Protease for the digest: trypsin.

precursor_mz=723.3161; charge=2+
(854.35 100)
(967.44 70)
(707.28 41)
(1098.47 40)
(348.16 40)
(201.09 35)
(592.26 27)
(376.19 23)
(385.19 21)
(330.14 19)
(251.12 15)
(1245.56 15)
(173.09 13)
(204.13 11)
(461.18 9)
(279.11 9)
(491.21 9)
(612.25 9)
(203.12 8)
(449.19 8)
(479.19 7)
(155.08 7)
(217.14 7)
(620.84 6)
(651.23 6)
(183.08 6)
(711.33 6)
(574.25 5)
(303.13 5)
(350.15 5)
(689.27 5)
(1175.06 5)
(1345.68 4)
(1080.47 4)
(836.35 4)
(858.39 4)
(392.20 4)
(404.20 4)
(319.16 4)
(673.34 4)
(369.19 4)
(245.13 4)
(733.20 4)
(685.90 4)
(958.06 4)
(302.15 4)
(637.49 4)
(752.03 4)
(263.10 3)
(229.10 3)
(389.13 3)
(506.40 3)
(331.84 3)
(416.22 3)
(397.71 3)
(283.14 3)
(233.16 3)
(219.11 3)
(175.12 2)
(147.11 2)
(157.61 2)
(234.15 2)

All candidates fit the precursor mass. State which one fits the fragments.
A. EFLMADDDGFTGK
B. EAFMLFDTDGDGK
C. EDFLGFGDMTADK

B fits best. Matched b and y ion counts: 3 for A, 14 for B and 1 for C.

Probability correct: 99%
Peak identities: {"854.35": "y8", "967.44": "y9", "707.28": "y7", "1098.47": "y10", "348.16": "b3", "201.09": "b2", "592.26": "y6", "376.19": "y4", "330.14": "b3-H2O", "251.12": "internal-FM-CO", "1245.56": "y11", "173.09": "a2", "204.13": "y2", "461.18": "b4-H2O", "279.11": "internal-FM", "491.21": "y5", "479.19": "b4", "217.14": "internal-ML-CO", "183.08": "b2-H2O", "574.25": "y6-H2O", "350.15": "internal-AFM", "689.27": "y7-H2O", "1080.47": "y10-H2O", "836.35": "y8-H2O", "392.20": "internal-FML", "319.16": "y3", "245.13": "internal-ML", "263.10": "internal-FD", "389.13": "internal-DTDG", "219.11": "internal-AF", "147.11": "y1"}